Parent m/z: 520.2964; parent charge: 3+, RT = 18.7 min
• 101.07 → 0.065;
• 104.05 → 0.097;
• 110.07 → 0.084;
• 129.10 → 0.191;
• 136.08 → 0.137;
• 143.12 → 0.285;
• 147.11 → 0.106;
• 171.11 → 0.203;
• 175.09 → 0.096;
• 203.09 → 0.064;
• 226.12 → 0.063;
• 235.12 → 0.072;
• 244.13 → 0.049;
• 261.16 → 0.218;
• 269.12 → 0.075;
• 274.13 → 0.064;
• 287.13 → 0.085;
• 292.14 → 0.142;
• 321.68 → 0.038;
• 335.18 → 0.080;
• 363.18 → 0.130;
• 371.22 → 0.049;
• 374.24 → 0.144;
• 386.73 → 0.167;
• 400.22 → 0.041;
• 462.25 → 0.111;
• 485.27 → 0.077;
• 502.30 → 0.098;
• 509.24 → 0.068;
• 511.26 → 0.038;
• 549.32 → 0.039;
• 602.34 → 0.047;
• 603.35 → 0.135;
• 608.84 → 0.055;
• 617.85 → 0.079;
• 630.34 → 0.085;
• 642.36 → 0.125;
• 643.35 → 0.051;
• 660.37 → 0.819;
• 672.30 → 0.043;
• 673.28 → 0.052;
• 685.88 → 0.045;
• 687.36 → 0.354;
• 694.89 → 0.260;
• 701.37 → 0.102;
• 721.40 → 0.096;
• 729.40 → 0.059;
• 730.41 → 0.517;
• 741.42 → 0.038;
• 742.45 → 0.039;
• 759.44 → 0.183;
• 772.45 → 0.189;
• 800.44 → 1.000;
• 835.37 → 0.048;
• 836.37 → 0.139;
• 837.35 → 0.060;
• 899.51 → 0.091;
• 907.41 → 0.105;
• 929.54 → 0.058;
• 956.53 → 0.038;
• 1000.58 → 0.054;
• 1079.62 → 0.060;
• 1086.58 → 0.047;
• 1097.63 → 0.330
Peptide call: VAGPHPAGLVGTQINK (confidence 0.99)
Modifications: none
Molecular formula: C69H115N21O20
Theoretical neutral mass: 1557.8627 Da
Error: +3.0 ppm
Intensity explained: 82%
Bond coverage: 14 of 15
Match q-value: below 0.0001
From protein: Na(+)-translocating NADH-quinone reductase subunit A (nqrA, F0RB65)
Residues: 212-227
Species: Cellulophaga lytica
Neutral mass: 1557.867 Da
Peak identities: imm. Q (101.07); imm. H (110.07); y1-18 (129.10); a2 (143.12); y1 (147.11); b2 (171.11); int AGP (226.12); int PH (235.12); y2-17 (244.13); y2 (261.16); int GTQ-18 (269.12); int GTQ (287.13); int GPH (292.14); y6-18^2+ (321.68); int AGPH (363.18); y7-18^2+ (371.22); y3 (374.24); int GTQI (400.22); b5 (462.25); y4-17 (485.27); y4 (502.30); y11^2+ (549.32); a7 (602.34); y5 (603.35); y12-18^2+ (608.84); y12^2+ (617.85); b7 (630.34); y6-18 (642.36); y6 (660.37); y14-18^2+ (685.88); b8 (687.36); y14^2+ (694.89); y15-18^2+ (721.40); y15^2+ (730.41); y7-18 (741.42); y7 (759.44); a9 (772.45); b9 (800.44); b10 (899.51); y9 (929.54); b11 (956.53); y10 (1000.58); y11-18 (1079.62); y11 (1097.63)

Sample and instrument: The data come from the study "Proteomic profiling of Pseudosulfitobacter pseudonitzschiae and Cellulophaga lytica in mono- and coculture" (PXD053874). Species listed for the study: Cellulophaga lytica and Pseudosulfitobacter pseudonitzschiae. Sample conditions: material: cells from agar colonies; medium: RMAR agar (1.2% agar). Digested with trypsin. Fragment spectra were generated by HCD and measured on Orbitrap Exploris 480.